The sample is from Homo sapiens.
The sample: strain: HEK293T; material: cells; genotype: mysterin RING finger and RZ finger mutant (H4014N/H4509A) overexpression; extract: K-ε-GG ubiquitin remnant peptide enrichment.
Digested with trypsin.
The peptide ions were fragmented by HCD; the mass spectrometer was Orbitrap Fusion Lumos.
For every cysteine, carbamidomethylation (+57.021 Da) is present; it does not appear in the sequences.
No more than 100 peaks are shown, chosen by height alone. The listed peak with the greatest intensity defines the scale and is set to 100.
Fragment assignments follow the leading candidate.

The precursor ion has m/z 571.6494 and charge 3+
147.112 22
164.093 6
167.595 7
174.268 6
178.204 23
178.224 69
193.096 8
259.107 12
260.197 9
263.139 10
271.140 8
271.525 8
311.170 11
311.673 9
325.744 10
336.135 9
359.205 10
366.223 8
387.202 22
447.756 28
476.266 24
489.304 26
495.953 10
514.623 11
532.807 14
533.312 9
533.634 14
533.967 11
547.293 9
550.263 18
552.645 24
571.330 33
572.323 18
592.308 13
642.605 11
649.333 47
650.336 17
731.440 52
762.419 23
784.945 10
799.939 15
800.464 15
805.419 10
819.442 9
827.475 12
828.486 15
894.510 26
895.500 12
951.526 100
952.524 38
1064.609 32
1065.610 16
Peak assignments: 147.11 -> y1 +K; 260.20 -> y2 +L; 489.30 -> y4 +QT; 731.44 -> y5 +K(gg); 366.22 -> y5++; 894.51 -> y6 +Y; 447.76 -> y6++; 951.53 -> y7 +G; 476.27 -> y7++; 1064.61 -> y8 +L; 532.81 -> y8++; 784.95 -> y11++ +K(gg)YV; 387.20 -> b3 +SGK(gg); 550.26 -> b4 +Y; 649.33 -> b5 +V; 762.42 -> b6 +L; 819.44 -> b7 +G; 359.21 -> a3; 263.14 -> YV internal; 533.31 -> y8++ isotope; 650.34 -> b5 isotope; 952.52 -> y7 isotope; 1065.61 -> y8 isotope
Call: SGK(gg)YVLGYK(gg)QTLK (highly likely, 85%)
PTMs: a diglycine remnant of ubiquitin on K3 and a diglycine remnant of ubiquitin on K9; Error: +0.4 ppm; Bond coverage: 10 of 12; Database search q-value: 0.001; Protein: Large ribosomal subunit protein eL30 (RPL30, P62888); Measured neutral mass: 1711.926 Da; Order taken from the database: S1-G2, Q10-T11